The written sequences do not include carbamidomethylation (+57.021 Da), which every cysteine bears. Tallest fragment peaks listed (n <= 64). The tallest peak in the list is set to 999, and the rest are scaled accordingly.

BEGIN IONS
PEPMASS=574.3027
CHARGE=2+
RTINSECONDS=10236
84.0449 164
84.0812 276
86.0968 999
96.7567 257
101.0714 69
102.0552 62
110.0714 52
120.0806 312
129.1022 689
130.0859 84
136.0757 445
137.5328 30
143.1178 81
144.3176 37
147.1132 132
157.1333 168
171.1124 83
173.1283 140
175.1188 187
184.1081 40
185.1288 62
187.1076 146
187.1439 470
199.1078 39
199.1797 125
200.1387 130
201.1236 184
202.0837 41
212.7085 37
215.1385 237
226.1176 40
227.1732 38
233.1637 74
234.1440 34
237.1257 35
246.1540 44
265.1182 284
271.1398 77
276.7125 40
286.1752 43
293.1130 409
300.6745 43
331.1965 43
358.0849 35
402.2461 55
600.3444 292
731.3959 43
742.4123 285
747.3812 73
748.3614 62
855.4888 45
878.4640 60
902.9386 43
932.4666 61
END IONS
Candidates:
#1 YELPNLSPSK [high]
PTMs: none | Formula: C52H82N12O17 | Calculated mass: 1146.5921 Da | Precursor mass error: -1.1 ppm | Backbone bonds with an ion: 5 of 9 | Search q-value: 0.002 | From protein: Uncharacterized protein (TRIADDRAFT_36890, B3RIY0) | Protein positions: 185-194 | Measured neutral mass: 1146.591 Da | Order not shown by the fragments: Y1-E2, P4-S7
Fragment ions:
- 147.1132: y1 +K
- 234.1440: y2 +S
- 331.1965: y3 +P
- 742.4123: y7
- 855.4888: y8 +L
- 293.1130: b2 +YE
- 129.1022: y1-H2O
- 130.0859: y1-NH3
- 265.1182: a2
- 84.0449: immonium E-H2O
- 84.0812: immonium K-NH3
- 86.0968: immonium L/I
- 102.0552: immonium E
- 136.0757: immonium Y

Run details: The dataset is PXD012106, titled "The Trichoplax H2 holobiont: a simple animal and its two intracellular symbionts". The sample originates from Trichoplax sp. H2. Sample conditions: material: whole animals. Digest: trypsin. Instrument: Q Exactive, HCD.